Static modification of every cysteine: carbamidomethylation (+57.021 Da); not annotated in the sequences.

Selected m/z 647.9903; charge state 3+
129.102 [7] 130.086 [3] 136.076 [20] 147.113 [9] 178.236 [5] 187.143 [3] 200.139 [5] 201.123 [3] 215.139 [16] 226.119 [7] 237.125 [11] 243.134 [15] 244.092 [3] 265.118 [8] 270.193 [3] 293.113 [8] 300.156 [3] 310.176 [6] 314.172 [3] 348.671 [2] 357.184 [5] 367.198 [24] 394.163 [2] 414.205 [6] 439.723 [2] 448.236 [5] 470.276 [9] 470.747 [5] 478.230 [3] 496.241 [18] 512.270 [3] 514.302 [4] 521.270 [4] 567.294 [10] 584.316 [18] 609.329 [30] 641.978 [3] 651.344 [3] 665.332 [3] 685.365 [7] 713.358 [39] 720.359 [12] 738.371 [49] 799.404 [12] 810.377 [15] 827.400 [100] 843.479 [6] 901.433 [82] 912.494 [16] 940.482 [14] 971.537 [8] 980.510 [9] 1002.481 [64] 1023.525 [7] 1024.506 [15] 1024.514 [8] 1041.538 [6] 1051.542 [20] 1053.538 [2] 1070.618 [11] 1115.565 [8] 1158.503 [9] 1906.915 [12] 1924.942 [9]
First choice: LRAENENLTYELEGYK
Match confidence: 99%
PTMs: none
Chemical formula: C85H132N22O30
Theoretical neutral mass: 1940.9480 Da
Error: +0.6 ppm
Source protein: Ecto-NOX disulfide-thiol exchanger 2-like (LOC113500355, A0A7E5W8F7)
Residues: 507-522
Neutral mass: 1940.949 Da
Fragment annotation: y1-H2O = 129.102, y1-NH3 = 130.086, Imm-Y = 136.076, y1 = 147.113, int(LT-CO) = 187.143, int(LT) = 215.139, int(TY-CO) = 237.125, int(EL) = 243.134, int(EN) = 244.092, int(TY) = 265.118, b2 = 270.193, int(YE) = 293.113, int(LEG) = 300.156, y2 = 310.176, b6-NH3²⁺ = 348.671, b6²⁺ = 357.184, y3 = 367.198, int(TYE) = 394.163, b7²⁺ = 414.205, b4 = 470.276, b8²⁺ = 470.747, y4-H2O = 478.230, y4 = 496.241, b9-H2O²⁺ = 512.270, b9²⁺ = 521.270, b5-NH3 = 567.294, b5 = 584.316, y5 = 609.329, a6 = 685.365, b6 = 713.358, y6-H2O = 720.359, y6 = 738.371, a7 = 799.404, b7-NH3 = 810.377, b7 = 827.400, y7 = 901.433, a8 = 912.494, b8 = 940.482, y8 = 1002.481, b9-H2O = 1023.525, b9-NH3 = 1024.506, b9 = 1041.538, y9 = 1115.565

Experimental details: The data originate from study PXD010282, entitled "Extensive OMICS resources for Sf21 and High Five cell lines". The study's record names Spodoptera frugiperda and Trichoplusia ni. Sample conditions: strain: High Five; material: cells; extract: tryptic peptides, high pH reversed-phase prefractionated; method: MaxQuant Andromeda peak list, HCD FTMS. The peptides result from digestion with trypsin. Fragments with a clear isotope pattern were recalculated as singly charged ions.